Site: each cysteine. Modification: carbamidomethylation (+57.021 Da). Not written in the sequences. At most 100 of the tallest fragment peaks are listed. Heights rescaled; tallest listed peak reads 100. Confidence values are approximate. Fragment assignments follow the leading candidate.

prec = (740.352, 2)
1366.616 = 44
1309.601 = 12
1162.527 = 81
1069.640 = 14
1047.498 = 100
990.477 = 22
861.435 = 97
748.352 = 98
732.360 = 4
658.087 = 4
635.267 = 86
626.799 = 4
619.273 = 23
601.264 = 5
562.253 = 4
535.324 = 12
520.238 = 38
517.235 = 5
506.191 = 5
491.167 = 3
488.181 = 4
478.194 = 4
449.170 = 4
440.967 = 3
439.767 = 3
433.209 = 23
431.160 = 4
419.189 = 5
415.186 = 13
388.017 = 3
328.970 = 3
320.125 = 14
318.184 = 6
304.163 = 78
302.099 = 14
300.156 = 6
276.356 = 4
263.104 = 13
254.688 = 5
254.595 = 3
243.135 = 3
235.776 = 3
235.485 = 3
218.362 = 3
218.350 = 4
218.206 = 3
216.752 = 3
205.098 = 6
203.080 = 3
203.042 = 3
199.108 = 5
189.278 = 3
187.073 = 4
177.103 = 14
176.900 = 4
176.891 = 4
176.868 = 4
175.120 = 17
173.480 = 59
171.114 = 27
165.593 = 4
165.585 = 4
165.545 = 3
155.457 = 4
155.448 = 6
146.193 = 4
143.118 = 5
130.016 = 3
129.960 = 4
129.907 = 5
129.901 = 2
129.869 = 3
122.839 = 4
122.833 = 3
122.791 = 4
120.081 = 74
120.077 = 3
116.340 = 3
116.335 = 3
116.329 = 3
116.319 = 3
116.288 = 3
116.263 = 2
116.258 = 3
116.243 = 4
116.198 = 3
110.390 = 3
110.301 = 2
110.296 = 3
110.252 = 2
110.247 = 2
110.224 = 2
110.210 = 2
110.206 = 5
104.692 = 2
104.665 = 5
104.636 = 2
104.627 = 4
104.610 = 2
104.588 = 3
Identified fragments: 175.120 (y1 +R); 304.163 (y2 +E); 419.189 (y3 +D); 520.238 (y4 +T); 635.267 (y5 +D); 748.352 (y6 +I); 861.435 (y7 +L); 990.477 (y8 +E); 1047.498 (y9 +G); 1162.527 (y10 +D); 1309.601 (y11 +F); 1366.616 (y12 +G); 171.114 (b2 +IG); 318.184 (b3 +F); 433.209 (b4 +D); 619.273 (b6 +GE); 732.360 (b7 +L); 601.264 (b6-H2O); 143.118 (a2); 177.103 (int. GF-CO); 187.073 (int. GE); 205.098 (int. GF); 243.135 (int. EL); 263.104 (int. FD); 300.156 (int. GEL); 302.099 (int. DGE); 320.125 (int. GFD); 415.186 (int. DGEL); 449.170 (int. FDGE); 120.081 (imm. F)
Best hit: IGFDGELIDTDER
Assignment confidence: 99%
Chemical formula: C63H98N16O25
Monoisotopic mass: 1478.6889 Da
Intensity explained: 75%
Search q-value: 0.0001
Observed mass: 1478.689 Da
Stretches of unproven order: none

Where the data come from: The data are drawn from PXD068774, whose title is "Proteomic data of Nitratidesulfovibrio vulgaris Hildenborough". The sample was obtained from Nitratidesulfovibrio vulgaris str. Hildenborough. The sample: strain: Hildenborough DSM 644; material: whole cell pellet; treatment: no sulfamethoxazole; dose: 0 µM; medium: hydrogen, acetate, sulfate; time: day 31, late stationary phase; extract: tryptic digest of crude extract. enzyme=trypsin. Recorded with HCD fragmentation (instrument: Orbitrap Fusion).